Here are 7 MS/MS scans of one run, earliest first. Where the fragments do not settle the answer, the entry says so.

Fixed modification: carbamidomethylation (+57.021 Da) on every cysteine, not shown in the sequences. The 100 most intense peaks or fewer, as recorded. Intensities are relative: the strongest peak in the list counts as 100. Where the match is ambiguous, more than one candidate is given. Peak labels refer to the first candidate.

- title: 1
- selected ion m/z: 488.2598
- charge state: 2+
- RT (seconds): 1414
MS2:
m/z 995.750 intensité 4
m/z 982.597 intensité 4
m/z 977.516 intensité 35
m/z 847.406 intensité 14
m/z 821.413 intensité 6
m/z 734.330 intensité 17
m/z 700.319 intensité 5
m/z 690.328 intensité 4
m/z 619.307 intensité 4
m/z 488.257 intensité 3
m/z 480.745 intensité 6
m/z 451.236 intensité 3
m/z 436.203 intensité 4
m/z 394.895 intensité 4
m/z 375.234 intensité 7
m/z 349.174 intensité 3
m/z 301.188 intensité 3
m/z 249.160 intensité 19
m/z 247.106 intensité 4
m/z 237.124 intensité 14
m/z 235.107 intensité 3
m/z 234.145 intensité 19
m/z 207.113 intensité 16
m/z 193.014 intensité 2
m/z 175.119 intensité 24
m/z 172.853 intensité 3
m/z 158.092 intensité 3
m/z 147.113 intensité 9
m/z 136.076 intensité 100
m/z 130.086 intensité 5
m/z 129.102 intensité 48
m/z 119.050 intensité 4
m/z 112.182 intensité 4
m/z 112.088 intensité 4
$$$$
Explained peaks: 112.088 imm R-NH3 | 158.092 y1-NH3+ | 175.119 y1+ | 237.124 y4-NH3++ | 375.234 y3+ | 488.257 p++ | 619.307 y5+ | 734.330 y6+ | 847.406 y7+
Sequence: KLDEDSLR, probability 0.95
Monoisotopic mass: 974.5033 Da
Mass error: +1.8 ppm
Backbone bonds with an ion: 5 of 7

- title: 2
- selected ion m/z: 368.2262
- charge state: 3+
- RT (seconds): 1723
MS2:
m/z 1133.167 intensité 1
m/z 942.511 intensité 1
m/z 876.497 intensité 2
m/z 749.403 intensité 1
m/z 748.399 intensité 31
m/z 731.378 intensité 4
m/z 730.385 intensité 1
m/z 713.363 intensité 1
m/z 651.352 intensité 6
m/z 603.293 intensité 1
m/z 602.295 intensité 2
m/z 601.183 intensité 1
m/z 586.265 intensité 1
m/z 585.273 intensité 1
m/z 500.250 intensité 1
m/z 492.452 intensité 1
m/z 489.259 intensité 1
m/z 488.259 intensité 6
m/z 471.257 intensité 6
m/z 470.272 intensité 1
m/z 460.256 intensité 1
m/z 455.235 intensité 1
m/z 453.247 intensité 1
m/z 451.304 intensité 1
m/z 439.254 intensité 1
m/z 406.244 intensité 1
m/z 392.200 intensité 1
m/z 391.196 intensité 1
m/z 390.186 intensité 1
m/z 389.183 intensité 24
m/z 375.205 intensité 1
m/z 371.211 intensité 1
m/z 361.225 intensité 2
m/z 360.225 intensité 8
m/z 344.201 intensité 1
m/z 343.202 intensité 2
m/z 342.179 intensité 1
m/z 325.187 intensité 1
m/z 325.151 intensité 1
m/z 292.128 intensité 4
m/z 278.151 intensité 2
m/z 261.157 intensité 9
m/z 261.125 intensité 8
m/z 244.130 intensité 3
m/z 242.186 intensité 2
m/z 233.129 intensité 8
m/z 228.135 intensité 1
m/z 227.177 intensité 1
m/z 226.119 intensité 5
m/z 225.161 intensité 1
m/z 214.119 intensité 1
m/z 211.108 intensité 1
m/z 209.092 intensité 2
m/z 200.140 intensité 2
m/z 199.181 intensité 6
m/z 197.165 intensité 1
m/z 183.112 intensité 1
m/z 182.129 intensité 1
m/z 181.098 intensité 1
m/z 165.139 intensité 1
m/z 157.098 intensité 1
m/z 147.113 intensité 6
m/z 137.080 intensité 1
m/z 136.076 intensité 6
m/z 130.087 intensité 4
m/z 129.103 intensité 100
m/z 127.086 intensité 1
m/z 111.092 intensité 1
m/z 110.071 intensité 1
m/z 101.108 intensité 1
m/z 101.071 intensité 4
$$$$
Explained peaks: 101.071 imm Q | 101.108 imm K | 129.103 y1-H2O+ | 130.087 y1-NH3+ | 136.076 imm Y | 137.080 imm Y isotope | 147.113 y1+ | 199.181 a2+ | 227.177 b2+ | 244.130 y2-NH3+ | 261.157 y2+ | 342.179 int(QVN) | 343.202 y3-NH3+ | 360.225 y3+ | 361.225 y3+ isotope | 389.183 int(PYQ) | 390.186 int(PYQ) isotope | 391.196 int(YQV) | 470.272 b8-NH3++ | 471.257 y4-NH3+ | 602.295 int(PYQVN) | 603.293 int(PYQVN) isotope | 651.352 y5+ | 731.378 y6-NH3+ | 748.399 y6+ | 749.403 y6+ isotope | 876.497 y7+
Sequence: LLKPYQVNK, probability 0.99
Monoisotopic mass: 1101.6546 Da
Mass error: +1.9 ppm
Backbone bonds with an ion: 6 of 8

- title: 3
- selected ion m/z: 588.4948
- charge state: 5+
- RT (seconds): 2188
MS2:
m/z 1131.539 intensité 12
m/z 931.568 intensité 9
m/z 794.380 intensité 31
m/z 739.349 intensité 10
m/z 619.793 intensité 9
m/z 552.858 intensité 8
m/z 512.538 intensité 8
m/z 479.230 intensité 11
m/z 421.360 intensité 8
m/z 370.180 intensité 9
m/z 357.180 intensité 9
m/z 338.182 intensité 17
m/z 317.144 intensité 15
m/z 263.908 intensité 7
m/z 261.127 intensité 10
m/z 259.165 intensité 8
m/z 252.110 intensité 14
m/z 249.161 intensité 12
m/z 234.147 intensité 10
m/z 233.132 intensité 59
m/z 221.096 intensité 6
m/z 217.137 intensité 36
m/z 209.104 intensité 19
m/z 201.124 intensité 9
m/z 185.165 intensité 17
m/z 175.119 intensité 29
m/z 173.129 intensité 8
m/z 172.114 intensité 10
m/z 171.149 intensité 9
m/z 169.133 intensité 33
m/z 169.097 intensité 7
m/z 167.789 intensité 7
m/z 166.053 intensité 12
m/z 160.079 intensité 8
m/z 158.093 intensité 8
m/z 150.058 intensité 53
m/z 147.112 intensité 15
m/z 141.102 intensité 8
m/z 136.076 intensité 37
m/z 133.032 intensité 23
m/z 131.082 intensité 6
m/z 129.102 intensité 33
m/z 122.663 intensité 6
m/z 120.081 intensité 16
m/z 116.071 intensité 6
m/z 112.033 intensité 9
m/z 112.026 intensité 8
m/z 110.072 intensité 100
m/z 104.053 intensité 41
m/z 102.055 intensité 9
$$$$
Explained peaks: no ion series assigned
Sequence: unknown

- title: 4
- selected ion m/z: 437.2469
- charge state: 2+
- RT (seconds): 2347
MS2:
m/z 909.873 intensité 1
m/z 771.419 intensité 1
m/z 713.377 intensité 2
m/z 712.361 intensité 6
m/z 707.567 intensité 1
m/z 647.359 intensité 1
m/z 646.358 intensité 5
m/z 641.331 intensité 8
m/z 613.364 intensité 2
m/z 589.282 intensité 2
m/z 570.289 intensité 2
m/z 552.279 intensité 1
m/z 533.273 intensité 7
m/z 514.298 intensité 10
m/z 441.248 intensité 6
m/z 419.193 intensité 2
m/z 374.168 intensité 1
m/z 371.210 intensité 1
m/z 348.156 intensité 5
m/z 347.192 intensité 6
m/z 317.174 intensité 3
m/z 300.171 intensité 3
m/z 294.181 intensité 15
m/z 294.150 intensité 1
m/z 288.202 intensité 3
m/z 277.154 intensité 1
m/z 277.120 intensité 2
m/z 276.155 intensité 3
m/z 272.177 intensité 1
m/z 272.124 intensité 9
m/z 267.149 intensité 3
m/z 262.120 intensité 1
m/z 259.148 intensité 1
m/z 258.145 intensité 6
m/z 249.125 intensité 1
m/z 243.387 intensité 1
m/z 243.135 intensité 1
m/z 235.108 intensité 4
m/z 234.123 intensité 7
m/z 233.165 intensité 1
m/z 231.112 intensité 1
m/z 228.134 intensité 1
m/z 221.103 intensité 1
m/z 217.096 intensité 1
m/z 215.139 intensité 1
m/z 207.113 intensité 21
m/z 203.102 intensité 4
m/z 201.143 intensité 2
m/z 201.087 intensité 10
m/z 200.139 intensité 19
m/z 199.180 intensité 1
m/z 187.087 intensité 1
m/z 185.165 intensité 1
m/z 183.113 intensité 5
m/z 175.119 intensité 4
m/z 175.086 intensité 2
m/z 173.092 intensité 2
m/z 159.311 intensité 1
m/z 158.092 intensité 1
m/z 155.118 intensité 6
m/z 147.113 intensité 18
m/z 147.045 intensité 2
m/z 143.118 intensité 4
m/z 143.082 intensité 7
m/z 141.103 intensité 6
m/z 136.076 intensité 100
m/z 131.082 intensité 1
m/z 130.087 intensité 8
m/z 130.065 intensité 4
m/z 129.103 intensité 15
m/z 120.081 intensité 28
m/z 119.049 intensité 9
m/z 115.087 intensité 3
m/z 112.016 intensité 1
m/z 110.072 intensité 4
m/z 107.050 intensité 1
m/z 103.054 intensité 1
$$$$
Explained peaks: 129.103 y1-H2O+ | 130.087 y1-NH3+ | 147.113 y1+ | 200.139 a2+ | 201.143 a2+ isotope | 228.134 b2+ | 258.145 y2-H2O+ | 259.148 y2-H2O+ isotope | 276.155 y2+ | 347.192 y3+ | 533.273 y4+ | 646.358 y5+ | 647.359 y5+ isotope
Sequence: NILWAEK, probability 0.90
Monoisotopic mass: 872.4756 Da
Mass error: +4.2 ppm
Backbone bonds with an ion: 5 of 6
Another precursor seems to contribute: YAAEFFK (2+), giving 235.108 b2+ | 294.181 y2+ | 441.248 y3+ | 570.289 y4+ | 641.331 y5+ | 712.361 y6+

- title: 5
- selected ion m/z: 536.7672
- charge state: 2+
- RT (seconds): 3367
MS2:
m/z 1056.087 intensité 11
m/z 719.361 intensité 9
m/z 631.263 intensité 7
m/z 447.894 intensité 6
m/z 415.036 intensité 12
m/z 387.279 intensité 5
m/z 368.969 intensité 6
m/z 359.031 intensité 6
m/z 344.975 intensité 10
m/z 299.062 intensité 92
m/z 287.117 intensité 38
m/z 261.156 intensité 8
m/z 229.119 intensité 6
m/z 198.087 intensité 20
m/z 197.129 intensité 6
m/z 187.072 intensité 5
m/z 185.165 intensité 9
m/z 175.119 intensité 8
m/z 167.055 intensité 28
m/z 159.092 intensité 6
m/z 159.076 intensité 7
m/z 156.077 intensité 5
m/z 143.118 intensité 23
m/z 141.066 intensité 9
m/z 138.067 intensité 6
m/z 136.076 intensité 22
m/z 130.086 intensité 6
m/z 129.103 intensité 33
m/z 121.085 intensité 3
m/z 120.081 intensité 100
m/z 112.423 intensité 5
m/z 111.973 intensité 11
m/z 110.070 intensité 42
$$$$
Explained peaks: no ion series assigned
Sequence: no confident match

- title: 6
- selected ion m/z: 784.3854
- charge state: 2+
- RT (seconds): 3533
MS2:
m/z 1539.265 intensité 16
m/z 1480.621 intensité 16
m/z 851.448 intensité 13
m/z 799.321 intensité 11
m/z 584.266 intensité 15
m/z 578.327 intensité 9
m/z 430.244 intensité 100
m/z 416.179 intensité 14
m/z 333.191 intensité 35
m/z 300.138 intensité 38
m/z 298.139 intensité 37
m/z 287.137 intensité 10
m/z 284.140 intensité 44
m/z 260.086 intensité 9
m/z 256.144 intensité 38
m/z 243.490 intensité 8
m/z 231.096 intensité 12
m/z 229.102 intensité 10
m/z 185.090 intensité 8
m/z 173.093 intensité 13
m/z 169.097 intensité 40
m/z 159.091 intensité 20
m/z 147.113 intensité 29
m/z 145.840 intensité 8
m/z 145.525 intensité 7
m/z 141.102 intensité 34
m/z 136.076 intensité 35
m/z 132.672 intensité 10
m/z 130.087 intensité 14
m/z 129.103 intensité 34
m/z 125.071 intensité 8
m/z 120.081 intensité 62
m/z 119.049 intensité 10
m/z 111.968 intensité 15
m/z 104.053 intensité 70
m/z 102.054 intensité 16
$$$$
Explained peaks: 102.054 imm E | 104.053 imm M | 120.081 imm F | 129.103 y1-H2O+ | 130.087 y1-NH3+ | 136.076 imm Y | 141.102 int(PA-CO) | 147.113 y1+ | 159.091 imm W | 169.097 int(PA) | 173.093 int(TA) | 229.102 b2+ | 231.096 int(ET) | 256.144 int(PW-CO) | 284.140 int(PW) | 287.137 int(TAN) | 298.139 int(PAE) | 300.138 b3+ | 333.191 y2+ | 416.179 int(ETAN) | 430.244 y3+ | 584.266 int(PAETAN)
Sequence: MPAETANIYFPWK, probability 0.55

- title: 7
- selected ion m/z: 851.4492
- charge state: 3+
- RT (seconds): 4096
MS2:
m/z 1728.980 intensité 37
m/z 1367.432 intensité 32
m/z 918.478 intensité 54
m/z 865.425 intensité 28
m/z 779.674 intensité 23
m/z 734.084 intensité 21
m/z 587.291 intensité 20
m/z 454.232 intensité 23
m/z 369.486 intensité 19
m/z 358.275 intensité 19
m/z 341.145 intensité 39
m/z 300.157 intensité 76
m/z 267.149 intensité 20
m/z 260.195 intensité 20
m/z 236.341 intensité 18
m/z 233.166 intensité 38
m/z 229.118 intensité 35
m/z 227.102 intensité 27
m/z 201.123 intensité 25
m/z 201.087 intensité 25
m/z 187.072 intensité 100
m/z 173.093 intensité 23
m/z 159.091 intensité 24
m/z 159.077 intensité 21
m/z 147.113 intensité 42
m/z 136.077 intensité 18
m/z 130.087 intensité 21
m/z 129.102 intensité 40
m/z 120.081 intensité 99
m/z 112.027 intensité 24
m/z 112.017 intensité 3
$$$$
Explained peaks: no ion series assigned
Sequence: no reliable match

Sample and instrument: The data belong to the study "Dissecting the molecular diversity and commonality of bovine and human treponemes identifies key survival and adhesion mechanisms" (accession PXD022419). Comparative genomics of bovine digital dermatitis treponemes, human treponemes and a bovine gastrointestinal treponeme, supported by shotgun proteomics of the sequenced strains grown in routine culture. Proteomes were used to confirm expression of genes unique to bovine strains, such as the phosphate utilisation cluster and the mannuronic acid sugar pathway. Sample conditions: organism: Treponema pedis; material: cell pellet. Digestion: trypsin. Run on Q Exactive.